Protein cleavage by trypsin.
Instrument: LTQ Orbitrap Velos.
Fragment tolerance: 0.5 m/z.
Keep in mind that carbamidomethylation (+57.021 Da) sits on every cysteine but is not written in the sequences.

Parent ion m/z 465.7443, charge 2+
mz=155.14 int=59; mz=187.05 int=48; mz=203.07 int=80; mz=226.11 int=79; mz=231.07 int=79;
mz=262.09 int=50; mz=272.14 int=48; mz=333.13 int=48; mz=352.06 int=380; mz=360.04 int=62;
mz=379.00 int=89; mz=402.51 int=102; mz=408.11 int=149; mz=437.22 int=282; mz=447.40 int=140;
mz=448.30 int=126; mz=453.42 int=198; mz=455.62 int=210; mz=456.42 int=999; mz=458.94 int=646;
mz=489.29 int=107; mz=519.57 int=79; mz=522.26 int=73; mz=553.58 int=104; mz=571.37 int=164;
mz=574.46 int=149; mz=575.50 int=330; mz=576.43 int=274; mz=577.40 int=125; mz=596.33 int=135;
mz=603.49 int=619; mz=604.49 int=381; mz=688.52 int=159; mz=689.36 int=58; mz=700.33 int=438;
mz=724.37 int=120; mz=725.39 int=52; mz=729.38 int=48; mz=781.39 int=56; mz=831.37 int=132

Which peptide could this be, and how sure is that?
VMEYINR(+6) - 0.98

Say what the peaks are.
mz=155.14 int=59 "?"; mz=187.05 int=48 "?"; mz=203.07 int=80 "a2"; mz=226.11 int=79 "?"; mz=231.07 int=79 "b2";
mz=262.09 int=50 "?"; mz=272.14 int=48 "?"; mz=333.13 int=48 "?"; mz=352.06 int=380 "?"; mz=360.04 int=62 "b3";
mz=379.00 int=89 "?"; mz=402.51 int=102 "?"; mz=408.11 int=149 "y3"; mz=437.22 int=282 "?"; mz=447.40 int=140 "?";
mz=448.30 int=126 "?"; mz=453.42 int=198 "?"; mz=455.62 int=210 "?"; mz=456.42 int=999 "parent-H2O++"; mz=458.94 int=646 "?";
mz=489.29 int=107 "?"; mz=519.57 int=79 "?"; mz=522.26 int=73 "?"; mz=553.58 int=104 "?"; mz=571.37 int=164 "y4";
mz=574.46 int=149 "?"; mz=575.50 int=330 "?"; mz=576.43 int=274 "?"; mz=577.40 int=125 "?"; mz=596.33 int=135 "?";
mz=603.49 int=619 "?"; mz=604.49 int=381 "?"; mz=688.52 int=159 "?"; mz=689.36 int=58 "?"; mz=700.33 int=438 "y5";
mz=724.37 int=120 "?"; mz=725.39 int=52 "?"; mz=729.38 int=48 "?"; mz=781.39 int=56 "?"; mz=831.37 int=132 "y6"

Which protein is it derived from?
Clathrin heavy chain 1 (CLTC, Q00610), residues 1040 to 1046.

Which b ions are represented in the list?
b2 and b3.

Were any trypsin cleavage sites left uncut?
There are none.

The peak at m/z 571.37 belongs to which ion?
m/z 571.37 is assigned as y4, that is, the last 4 residues (YINR), charge 1+.